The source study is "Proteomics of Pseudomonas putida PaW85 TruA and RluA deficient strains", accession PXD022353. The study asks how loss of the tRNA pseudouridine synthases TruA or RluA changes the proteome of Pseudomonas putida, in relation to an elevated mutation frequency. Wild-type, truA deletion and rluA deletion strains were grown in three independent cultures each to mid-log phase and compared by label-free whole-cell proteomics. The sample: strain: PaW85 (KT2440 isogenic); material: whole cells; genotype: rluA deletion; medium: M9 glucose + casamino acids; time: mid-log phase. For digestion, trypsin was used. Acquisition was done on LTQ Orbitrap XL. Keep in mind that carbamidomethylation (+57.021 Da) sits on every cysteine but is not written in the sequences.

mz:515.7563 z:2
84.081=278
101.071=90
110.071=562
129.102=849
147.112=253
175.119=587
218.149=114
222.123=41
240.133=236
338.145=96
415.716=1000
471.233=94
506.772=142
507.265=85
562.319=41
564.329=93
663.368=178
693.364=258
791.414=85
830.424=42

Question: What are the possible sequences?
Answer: AEHENFKR
Estimated probability: 0.98

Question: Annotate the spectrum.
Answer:
175.119,y1+
564.329,y4+
693.364,y5+
830.424,y6+
415.716,y6++
338.145,b3+
471.233,y7-H2O++
84.081,immonium K-NH3
110.071,immonium H

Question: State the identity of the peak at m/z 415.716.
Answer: The identity of the m/z 415.716 peak is y6++: the last 6 residues (HENFKR), charge 2+.

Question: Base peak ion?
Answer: The annotation at m/z 415.716 is y6++, which stands for the last 6 residues (HENFKR), charge 2+.

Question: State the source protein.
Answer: Glutamylpolyamine synthetase (spuB, Q88CJ7), residues 431 to 438.

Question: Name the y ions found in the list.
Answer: y1, y4, y5 and y6.